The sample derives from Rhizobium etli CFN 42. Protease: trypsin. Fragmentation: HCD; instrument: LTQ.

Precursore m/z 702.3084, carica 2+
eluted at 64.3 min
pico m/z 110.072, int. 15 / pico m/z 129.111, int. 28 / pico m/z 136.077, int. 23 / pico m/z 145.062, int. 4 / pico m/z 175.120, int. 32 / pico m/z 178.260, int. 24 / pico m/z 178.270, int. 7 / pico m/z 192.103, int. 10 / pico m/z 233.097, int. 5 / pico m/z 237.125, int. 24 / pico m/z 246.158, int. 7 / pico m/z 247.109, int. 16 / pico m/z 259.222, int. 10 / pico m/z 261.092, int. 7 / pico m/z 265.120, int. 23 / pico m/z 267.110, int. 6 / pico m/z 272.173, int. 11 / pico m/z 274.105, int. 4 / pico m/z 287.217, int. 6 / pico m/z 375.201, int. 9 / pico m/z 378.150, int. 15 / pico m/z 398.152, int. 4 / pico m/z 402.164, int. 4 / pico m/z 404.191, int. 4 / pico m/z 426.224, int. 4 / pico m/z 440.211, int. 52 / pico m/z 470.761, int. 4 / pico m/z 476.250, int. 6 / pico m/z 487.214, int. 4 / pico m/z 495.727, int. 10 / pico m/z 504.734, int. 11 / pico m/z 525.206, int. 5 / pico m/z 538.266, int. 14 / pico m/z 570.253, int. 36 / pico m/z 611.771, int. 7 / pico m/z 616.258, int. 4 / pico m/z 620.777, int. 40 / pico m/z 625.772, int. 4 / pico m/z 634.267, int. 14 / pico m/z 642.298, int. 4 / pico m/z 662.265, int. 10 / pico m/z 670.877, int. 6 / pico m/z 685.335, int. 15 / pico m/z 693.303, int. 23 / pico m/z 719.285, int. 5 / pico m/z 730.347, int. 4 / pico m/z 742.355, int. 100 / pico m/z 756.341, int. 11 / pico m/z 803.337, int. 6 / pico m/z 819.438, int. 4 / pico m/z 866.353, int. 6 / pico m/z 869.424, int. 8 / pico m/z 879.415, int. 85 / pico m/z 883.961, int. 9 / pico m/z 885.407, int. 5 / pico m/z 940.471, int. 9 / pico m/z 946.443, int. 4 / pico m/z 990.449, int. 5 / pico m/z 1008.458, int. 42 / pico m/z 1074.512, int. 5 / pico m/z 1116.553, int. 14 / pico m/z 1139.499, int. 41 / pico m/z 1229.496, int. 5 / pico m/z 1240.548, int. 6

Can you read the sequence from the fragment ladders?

Precursor: m/z 702.3084; charge: 2+; neutral mass: 1402.602 Da.

Beginning at water plus a proton (19.018), read the y ions from the C-terminus:
y1 175.120: +156.102 = R
y3 375.201: +200.081 = possibly A + E
y4 538.266: +163.065 = Y
y5 685.335: +147.069 = F
y6 742.355: +57.020 = G
y7 879.415: +137.060 = H
y8 1008.458: +129.043 = E
y9 1139.499: +131.041 = M
y10 1240.548: +101.049 = T
MH+ - last y ion: 163.06 = Y

b ions, from the N-terminus, starting at a proton (1.007):
b2 265.120: +264.113 = possibly T + Y
b4 525.206: +260.086 = possibly E + M
b5 662.265: +137.059 = H
b6 719.285: +57.020 = G
b7 866.353: +147.068 = F
b? 1229.496: +363.143 = an open gap
What remains between the final b ion and the whole peptide (MH+, less water)? 156.10 = R

Reading, N- to C-terminus: YTMEHGFY[200.081]R (unresolved stretches are given as masses).

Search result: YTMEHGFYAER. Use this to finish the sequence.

AE weighs 200.080, for the gap of 200.081.
Whole peptide: calculated 1402.598 Da, measured 1402.602.

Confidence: very strong, 99%
Annotation: 175.120: y1; 375.201: y3; 538.266: y4; 685.335: y5; 742.355: y6; 879.415: y7; 440.211: y7(2+); 1008.458: y8; 504.734: y8(2+); 1139.499: y9; 570.253: y9(2+); 1240.548: y10; 620.777: y10(2+); 265.120: b2; 525.206: b4; 662.265: b5; 719.285: b6; 866.353: b7; 1229.496: b10; 990.449: y8-H2O; 495.727: y8-H2O(2+); 611.771: y10-H2O(2+); 247.109: b2-H2O; 378.150: b3-H2O; 237.125: a2; 634.267: a5; 693.303: precursor-H2O(2+); 233.097: TM internal; 261.092: ME internal; 267.110: EH internal; 398.152: MEH internal; 110.072: immonium H; 136.077: immonium Y